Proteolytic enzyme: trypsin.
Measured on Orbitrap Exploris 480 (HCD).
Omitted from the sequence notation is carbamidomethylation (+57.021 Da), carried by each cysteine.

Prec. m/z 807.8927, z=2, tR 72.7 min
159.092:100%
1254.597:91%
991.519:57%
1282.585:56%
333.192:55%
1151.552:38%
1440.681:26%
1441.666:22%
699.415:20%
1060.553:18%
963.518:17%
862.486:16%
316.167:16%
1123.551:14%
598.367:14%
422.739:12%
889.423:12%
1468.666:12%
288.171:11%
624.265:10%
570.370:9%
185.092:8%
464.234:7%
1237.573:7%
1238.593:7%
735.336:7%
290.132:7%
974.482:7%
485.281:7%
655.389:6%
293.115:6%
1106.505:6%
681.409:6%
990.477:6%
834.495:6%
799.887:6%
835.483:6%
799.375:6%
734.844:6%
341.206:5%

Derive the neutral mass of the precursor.
It is 1613.771 Da, since (m/z − 1.00728) × 2 gives that value.

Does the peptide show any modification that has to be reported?
Nope.

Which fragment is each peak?
333.19 = y(2) | 464.23 = y(3) | 624.27 = y(4) | 485.28 = b(4) | 598.37 = b(5) | 699.42 = b(6) | 862.49 = b(7) | 991.52 = b(8) | 1151.55 = b(9) | 1282.59 = b(10) | 1468.67 = b(11) | 734.84 = b(11)++ | 316.17 = y(2)-NH3 | 1440.68 = y(11)-H2O | 1441.67 = y(11)-NH3 | 681.41 = b(6)-H2O | 341.21 = b(6)-H2O++ | 422.74 = b(7)-H2O++ | 974.48 = b(8)-NH3 | 570.37 = a(5) | 1123.55 = a(9) | 1254.60 = a(10) | 799.38 = p-NH3++ | 293.12 = internal-YE | 159.09 = immonium W

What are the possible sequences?
RLSQITYECMWK (99%)